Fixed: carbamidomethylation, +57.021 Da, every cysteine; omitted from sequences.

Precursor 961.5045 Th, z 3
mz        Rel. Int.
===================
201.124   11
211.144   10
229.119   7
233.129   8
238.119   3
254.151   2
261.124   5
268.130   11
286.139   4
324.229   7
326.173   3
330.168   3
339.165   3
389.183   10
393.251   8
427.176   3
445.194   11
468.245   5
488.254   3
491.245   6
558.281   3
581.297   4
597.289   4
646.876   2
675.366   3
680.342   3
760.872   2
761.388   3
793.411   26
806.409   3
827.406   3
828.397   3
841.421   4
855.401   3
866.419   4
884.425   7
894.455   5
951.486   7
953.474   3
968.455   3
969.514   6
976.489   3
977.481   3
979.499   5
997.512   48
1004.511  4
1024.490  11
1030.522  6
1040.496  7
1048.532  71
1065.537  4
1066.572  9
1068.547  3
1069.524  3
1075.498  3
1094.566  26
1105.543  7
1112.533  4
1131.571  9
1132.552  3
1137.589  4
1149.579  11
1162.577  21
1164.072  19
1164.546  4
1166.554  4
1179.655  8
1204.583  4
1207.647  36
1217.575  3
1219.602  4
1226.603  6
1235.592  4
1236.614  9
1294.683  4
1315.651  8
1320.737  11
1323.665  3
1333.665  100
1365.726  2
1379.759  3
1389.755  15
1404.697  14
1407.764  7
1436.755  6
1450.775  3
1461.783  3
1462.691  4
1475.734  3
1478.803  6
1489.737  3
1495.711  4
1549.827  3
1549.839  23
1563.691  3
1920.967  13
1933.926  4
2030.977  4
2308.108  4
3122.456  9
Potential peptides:
1. K[+27.9949]LGHSEFGLPILSAAPSTPGTPVESSFK | 0.85
2. anything else | 0.15
PTMs: formylation on K1
Calculated monoisotopic mass: 2881.4862 Da
Bonds covered: 18 of 27
Source protein: Biotin carboxylase (SMACR_09567, A0A8S8ZG96)
Location: 1133-1160
Protein's organism: Sordaria macrospora
Peak labels: y4 = 468.245, y5 = 597.289, y7 = 793.411, y8 = 894.455, y9 = 951.486, y10 = 1048.532, y11 = 1149.579, y12 = 1236.614, y13 = 1333.665, y14 = 1404.697, y15 = 1475.734, b6 = 680.342, b7 = 827.406, b8 = 884.425, b9 = 997.512, b10 = 1094.566, b11 = 1207.647, b12 = 1320.737, b13 = 1407.764, b14 = 1478.803, b15 = 1549.839, y10-H2O = 1030.522, y11-H2O = 1131.571, y11-NH3 = 1132.552, y13-H2O = 1315.651, b8-H2O = 866.419, b9-H2O = 979.499, b13-H2O = 1389.755, b14-NH3 = 1461.783, a9 = 969.514, a10 = 1066.572, a11 = 1179.655, int. LS = 201.124, int. LP = 211.144, int. VE = 229.119, int. PST-H2O = 268.130, int. PST = 286.139, int. LPI = 324.229, int. PVE = 326.173, int. PGTPVE = 581.297

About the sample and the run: Species: Sordaria macrospora. Sample conditions: material: mycelium; medium: Sordaria Westergaard's medium with 50 nM biotin and 40 mg/L arginine; time: 4 days growth; treatment: biotin boost 10 µM, 30 min; extract: biotin affinity purification (Strep-Tactin). Enzyme: trypsin. Data acquired on Q Exactive HF. Charge deconvolution was applied to those fragments whose charge was readable.